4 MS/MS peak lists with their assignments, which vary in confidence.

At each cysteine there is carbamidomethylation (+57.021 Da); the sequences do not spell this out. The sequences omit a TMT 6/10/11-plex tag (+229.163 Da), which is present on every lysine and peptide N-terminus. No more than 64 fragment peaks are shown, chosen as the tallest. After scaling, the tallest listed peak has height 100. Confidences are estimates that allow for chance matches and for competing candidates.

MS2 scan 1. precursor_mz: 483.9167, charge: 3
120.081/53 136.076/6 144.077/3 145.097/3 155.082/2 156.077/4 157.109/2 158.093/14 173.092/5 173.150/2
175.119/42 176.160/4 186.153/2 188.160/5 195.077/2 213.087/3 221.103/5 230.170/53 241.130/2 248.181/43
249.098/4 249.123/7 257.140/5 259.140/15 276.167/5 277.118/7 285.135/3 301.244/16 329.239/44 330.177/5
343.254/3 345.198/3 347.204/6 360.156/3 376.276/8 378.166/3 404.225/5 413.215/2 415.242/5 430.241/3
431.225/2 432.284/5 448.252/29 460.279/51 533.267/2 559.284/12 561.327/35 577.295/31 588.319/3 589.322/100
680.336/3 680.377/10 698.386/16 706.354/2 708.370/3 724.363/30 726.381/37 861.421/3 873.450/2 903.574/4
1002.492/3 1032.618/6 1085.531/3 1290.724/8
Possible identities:
  VMEHFETATR (confidence 99%)
Matched intensity: 82%
Bond coverage: 9 of 9
Termini: one end was not made by the enzyme
Fragment matches: y1 +R = 175.119 | y2 +T = 276.167 | y3 +A = 347.204 | y4 +T = 448.252 | y5 +E = 577.295 | y6 +F = 724.363 | y7 +H = 861.421 | b1 +V = 329.239 | b2 +M = 460.279 | b3 +E = 589.322 | b4 +H = 726.381 | b5 +F = 873.450 | b6 +E = 1002.492 | y1-18 = 157.109 | y1-17 = 158.093 | y2-17 = 259.140 | y3-17 = 330.177 | y4-18 = 430.241 | y4-17 = 431.225 | y5-18 = 559.284 | y6-18 = 706.354 | b4-18 = 708.370 | b7-18 = 1085.531 | a1 = 301.244 | a2 = 432.284 | a3 = 561.327 | a4 = 698.386 | int(TA-28) = 145.097 | int(TA-18) = 155.082 | int(TA) = 173.092 | int(FE-28) = 249.123 | int(HF-28) = 257.140 | int(FE) = 277.118 | int(HF) = 285.135 | int(FET-18) = 360.156 | int(FET) = 378.166 | immonium F = 120.081 | intact tag = 230.170

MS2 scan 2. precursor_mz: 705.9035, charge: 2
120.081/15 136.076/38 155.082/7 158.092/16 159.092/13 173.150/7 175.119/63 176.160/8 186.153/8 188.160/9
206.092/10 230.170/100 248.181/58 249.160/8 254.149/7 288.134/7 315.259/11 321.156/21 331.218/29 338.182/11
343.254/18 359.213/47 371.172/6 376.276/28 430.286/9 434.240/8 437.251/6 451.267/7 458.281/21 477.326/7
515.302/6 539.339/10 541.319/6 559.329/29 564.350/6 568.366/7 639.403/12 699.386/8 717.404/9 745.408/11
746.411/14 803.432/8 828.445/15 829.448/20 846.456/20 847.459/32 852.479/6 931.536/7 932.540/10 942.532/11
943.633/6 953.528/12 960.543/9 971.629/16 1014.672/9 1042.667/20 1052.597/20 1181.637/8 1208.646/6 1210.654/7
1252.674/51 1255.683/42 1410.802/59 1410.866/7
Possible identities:
  EVTWTILYR isolated at M+1 (confidence 99%)
Matched intensity: 48%
Bond coverage: 8 of 8
Fragment matches: y1 +R = 175.119 | y2 +Y = 338.182 | y3 +L = 451.267 | y4 +I = 564.350 | b1 +E = 359.213 | b2 +V = 458.281 | b3 +T = 559.329 | b4 +W = 745.408 | b5 +T = 846.456 | y1-17 = 158.092 | y2-17 = 321.156 | y3-17 = 434.240 | b3-18 = 541.319 | b5-18 = 828.445 | a1 = 331.218 | a2 = 430.286 | immonium Y = 136.076 | immonium W = 159.092 | intact tag = 230.170 | b4 M+1 = 746.411 | b5-18 M+1 = 829.448 | b5 M+1 = 847.459

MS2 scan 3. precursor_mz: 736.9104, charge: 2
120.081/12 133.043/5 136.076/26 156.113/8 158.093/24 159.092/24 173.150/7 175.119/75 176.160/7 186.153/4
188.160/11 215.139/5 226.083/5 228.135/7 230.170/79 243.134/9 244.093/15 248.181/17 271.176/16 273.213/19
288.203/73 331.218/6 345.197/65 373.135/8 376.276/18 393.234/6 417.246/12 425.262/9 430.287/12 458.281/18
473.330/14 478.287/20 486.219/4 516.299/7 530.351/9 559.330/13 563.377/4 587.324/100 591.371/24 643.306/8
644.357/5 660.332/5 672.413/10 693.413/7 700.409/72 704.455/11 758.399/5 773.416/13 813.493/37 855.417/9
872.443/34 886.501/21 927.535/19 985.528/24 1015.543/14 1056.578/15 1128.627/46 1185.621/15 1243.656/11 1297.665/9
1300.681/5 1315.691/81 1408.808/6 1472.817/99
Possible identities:
  DLELINEELR (confidence 45%)
  DELLINEELR (confidence 30%)
The order of two neighbouring residues is in doubt.
Fragment matches (best match): y1 +R = 175.119 | y2 +L = 288.203 | y3 +E = 417.246 | y5 +NE = 660.332 | y6 +I = 773.416 | y7 +L = 886.501 | y8 +E = 1015.543 | y9 +L = 1128.627 | b1 +D = 345.197 | b2 +L = 458.281 | b3 +E = 587.324 | b4 +L = 700.409 | b5 +I = 813.493 | b6 +N = 927.535 | b7 +E = 1056.578 | b8 +E = 1185.621 | y1-17 = 158.093 | y2-17 = 271.176 | y5-17 = 643.306 | a2 = 430.287 | a3 = 559.330 | a4 = 672.413 | precursor = 1472.817 | int(LE-28) = 215.139 | int(NE-18) = 226.083 | int(IN) = 228.135 | int(LE) = 243.134 | int(NE) = 244.093 | int(NEE) = 373.135 | int(INEE) = 486.219 | intact tag = 230.170

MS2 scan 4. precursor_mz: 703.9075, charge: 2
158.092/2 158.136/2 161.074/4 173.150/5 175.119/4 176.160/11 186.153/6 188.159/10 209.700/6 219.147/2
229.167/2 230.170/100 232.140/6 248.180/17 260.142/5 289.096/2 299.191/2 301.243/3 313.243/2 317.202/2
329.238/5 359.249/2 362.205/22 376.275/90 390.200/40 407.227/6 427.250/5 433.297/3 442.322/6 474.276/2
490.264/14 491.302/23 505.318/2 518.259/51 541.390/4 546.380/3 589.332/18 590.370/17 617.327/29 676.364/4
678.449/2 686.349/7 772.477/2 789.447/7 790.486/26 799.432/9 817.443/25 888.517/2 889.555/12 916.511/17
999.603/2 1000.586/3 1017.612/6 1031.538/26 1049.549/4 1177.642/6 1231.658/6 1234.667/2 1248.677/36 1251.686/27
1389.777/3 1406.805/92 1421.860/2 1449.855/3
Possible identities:
  CQVSLVDK (confidence 99%)
Matched intensity: 74%
Bond coverage: 6 of 7
Fragment matches: y1 +K = 376.275 | y2 +D = 491.302 | y3 +V = 590.370 | y5 +SL = 790.486 | y6 +V = 889.555 | y7 +Q = 1017.612 | b1 +C = 390.200 | b2 +Q = 518.259 | b3 +V = 617.327 | b5 +SL = 817.443 | b6 +V = 916.511 | b7 +D = 1031.538 | y1-17 = 359.249 | y2-17 = 474.276 | y5-18 = 772.477 | y7-18 = 999.603 | y7-17 = 1000.586 | b4-18 = 686.349 | b5-18 = 799.432 | a1 = 362.205 | a2 = 490.264 | a3 = 589.332 | a5 = 789.447 | a6 = 888.517 | precursor = 1406.805 | intact tag = 230.170

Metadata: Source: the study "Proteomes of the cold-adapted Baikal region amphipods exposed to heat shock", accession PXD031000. Sample conditions: organism: Eulimnogammarus cyaneus; material: whole body; mixed conditions: heat shock (24.6 °C, 24 h), control 6 °C before and after exposition, pooled reference. Peptides were generated by digestion with trypsin. These spectra were measured on Q Exactive. Where isotope peaks gave a fragment's charge, it was converted to its singly charged m/z.